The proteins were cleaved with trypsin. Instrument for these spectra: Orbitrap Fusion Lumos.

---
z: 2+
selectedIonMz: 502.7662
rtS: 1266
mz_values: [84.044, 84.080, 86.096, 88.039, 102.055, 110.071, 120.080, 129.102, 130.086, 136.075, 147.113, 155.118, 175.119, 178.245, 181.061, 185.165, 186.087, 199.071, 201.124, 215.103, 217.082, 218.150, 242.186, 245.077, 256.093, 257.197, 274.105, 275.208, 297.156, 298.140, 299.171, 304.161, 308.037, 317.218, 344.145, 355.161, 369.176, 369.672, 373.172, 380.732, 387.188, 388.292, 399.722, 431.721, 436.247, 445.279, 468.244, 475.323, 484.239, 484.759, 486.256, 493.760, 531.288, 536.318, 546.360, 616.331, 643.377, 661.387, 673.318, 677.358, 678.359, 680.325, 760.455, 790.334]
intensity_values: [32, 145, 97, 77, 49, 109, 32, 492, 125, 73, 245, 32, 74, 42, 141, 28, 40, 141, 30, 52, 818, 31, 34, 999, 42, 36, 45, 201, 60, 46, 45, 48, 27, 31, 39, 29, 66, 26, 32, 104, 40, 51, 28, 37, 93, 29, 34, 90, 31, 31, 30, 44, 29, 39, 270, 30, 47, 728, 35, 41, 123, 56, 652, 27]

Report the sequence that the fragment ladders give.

The precursor at m/z 502.7662, charge 2+, has a neutral mass of 1003.518 Da.

y ladder from the C-terminus, baseline water + proton = 19.018:
y1 147.113: +128.095 = K
y2 275.208: +128.095 = K
y3 388.292: +113.084 = L/I
y4 475.323: +87.031 = S
y5 546.360: +71.037 = A
y6 661.387: +115.027 = D
y7 760.455: +99.068 = V
The last y ion falls 244.07 short of MH+, which corresponds to maybe D + E, or M(+15.99) + P; order not shown

Series: b; read from: N-terminus; start: a proton (1.007):
b2 245.077: +244.070 = maybe D + E, or M(+15.99) + P; order not shown
b3 344.145: +99.068 = V

That gives (244.070 Da)VDASLKK; these steps do not settle the rest. L = Leu or Ile.

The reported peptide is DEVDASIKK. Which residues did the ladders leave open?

DE weighs 244.070, for the gap of 244.070.
Whole peptide: calculated 1003.519 Da, measured 1003.518.

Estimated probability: 99%
Peak annotations:
84.044 → imm E-H2O
84.080 → imm K-NH3
86.096 → imm L/I
88.039 → a(1)
102.055 → imm E
129.102 → y(1)-H2O
130.086 → y(1)-NH3
147.113 → y(1)
201.124 → SI internal
215.103 → VD internal
217.082 → a(2)
242.186 → IK internal
245.077 → b(2)
256.093 → DAS-H2O internal
257.197 → y(2)-H2O
274.105 → DAS internal
275.208 → y(2)
344.145 → b(3)
373.172 → VDAS internal
380.732 → y(7)++
387.188 → DASI internal
388.292 → y(3)
436.247 → y(8)-H2O++
475.323 → y(4)
493.760 → p-H2O++
546.360 → y(5)
643.377 → y(6)-H2O
661.387 → y(6)
760.455 → y(7)